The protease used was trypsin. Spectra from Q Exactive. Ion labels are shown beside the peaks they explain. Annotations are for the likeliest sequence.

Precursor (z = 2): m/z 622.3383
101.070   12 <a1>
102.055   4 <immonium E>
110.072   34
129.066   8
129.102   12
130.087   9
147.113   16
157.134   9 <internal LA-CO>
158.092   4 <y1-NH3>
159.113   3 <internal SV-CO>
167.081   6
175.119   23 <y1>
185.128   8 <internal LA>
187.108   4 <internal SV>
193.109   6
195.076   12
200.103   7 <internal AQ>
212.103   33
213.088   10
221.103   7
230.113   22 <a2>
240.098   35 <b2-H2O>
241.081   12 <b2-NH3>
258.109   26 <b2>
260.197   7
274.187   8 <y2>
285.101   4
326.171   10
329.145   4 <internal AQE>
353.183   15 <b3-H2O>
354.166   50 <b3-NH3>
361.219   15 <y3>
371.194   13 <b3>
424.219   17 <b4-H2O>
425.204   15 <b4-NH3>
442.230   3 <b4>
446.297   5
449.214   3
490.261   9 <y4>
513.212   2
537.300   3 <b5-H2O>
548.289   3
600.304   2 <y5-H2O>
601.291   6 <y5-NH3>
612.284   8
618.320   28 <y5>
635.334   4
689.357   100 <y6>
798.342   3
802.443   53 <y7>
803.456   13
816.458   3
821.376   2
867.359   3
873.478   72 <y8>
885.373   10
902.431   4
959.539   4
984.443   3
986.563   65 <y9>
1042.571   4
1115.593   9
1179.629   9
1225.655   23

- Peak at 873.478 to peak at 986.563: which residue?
  That is a gap of 113.085, so it matches leucine or isoleucine (L/I) (residue mass 113.084).

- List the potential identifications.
  QELAIAQESVR (0.99)

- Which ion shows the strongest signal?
  That's y6 at m/z 689.357, in other words the last 6 residues (AQESVR), charge 1+.

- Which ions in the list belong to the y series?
  y1, y2, y3, y4, y5, y6, y7, y8 and y9.

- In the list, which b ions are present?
  b2, b3 and b4.